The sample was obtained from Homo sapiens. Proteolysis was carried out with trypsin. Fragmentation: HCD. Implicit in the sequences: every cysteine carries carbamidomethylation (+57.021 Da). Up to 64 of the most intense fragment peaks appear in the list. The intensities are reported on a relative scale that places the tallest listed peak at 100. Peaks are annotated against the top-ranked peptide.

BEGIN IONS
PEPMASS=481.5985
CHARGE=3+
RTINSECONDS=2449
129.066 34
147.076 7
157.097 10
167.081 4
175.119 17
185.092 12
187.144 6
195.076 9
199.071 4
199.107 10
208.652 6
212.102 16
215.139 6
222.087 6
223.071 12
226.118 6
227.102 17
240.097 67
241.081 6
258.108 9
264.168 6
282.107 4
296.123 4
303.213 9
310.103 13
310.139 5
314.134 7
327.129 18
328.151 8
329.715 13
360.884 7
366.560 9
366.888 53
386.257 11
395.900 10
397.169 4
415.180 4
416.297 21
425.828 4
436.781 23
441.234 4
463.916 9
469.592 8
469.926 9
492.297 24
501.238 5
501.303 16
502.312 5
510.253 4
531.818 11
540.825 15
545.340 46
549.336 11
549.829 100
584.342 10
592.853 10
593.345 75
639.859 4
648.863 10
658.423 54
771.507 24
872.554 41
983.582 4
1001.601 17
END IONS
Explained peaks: internal-SP-CO at 157.097 | internal-SP-H2O at 167.081 | y1 at 175.119 | internal-SP at 185.092 | internal-TL-CO at 187.144 | internal-PQ(deam)-CO at 199.107 | y3++ at 208.652 | internal-TL at 215.139 | internal-PQ(deam) at 227.102 | b2-H2O at 240.097 | b2-NH3 at 241.081 | b2 at 258.108 | y4-H2O++ at 264.168 | internal-SPQ(deam)-H2O at 296.123 | y2 at 303.213 | internal-PQ(deam)T-H2O at 310.139 | internal-SPQ(deam) at 314.134 | b3-H2O at 327.129 | internal-PQ(deam)T at 328.151 | y5++ at 329.715 | y9+++ at 366.888 | y6++ at 386.257 | y10+++ at 395.900 | internal-SPQ(deam)T at 415.180 | y3 at 416.297 | y7++ at 436.781 | internal-PQ(deam)TL at 441.234 | y8-H2O++ at 492.297 | y8++ at 501.303 | y9-H2O++ at 540.825 | y4 at 545.340 | y9++ at 549.829 | y10-H2O++ at 584.342 | y10++ at 593.345 | y11-NH3++ at 648.863 | y5 at 658.423 | y6 at 771.507 | y7 at 872.554 | y8-H2O at 983.582 | y8 at 1001.601
Possible identities:
  EQSPQ(deam)TLLELKR (prob. 0.99)
Modified residues: deamidation on Q5; From protein: Protein phosphatase 1 regulatory inhibitor subunit 16B (PPP1R16B, Q96T49); Residues: 474-485; Organism: Homo sapiens; Neutral mass: 1441.774 Da; Order taken from the database: E1-Q2